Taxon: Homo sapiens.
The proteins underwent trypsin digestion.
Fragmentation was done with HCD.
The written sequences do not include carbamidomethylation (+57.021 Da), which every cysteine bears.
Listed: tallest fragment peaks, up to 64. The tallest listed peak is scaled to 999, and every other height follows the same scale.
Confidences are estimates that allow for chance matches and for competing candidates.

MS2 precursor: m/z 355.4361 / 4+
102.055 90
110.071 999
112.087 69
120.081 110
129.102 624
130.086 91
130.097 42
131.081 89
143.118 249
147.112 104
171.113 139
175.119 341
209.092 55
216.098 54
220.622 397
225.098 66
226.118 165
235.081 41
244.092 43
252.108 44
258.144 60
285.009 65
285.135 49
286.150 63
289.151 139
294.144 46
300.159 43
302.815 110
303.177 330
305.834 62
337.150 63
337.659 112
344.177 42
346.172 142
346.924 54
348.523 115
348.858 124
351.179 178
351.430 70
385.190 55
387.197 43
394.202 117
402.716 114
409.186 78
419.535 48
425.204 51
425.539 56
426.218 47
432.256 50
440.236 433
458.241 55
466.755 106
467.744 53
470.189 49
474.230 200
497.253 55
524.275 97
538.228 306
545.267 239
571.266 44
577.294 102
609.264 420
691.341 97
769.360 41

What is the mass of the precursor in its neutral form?
From (m/z − 1.00728) × 4 we get 1417.715 Da.

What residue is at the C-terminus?
Arginine, i.e. R.

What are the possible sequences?
KNEDKLNHHQR
Confidence in the match: 99%

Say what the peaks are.
102.055 (Imm-E), 110.071 (Imm-H), 112.087 (Imm-R-NH3), 175.119 (y1), 216.098 (int. NE-CO), 220.622 (y3²⁺), 226.118 (b2-NH3), 244.092 (int. NE), 252.108 (int. NH), 286.150 (y2-NH3), 289.151 (y4²⁺), 303.177 (y2), 337.659 (y5-NH3²⁺), 346.172 (y5²⁺), 351.179 (p-NH3⁴⁺), 351.430 (p-NH3⁴⁺+i), 394.202 (y6-NH3²⁺), 402.716 (y6²⁺), 440.236 (y3), 470.189 (b4-NH3), 524.275 (y8²⁺), 577.294 (y4), 691.341 (y5)

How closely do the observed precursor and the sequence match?
The expected m/z is 355.4366, making the error -1.5 ppm.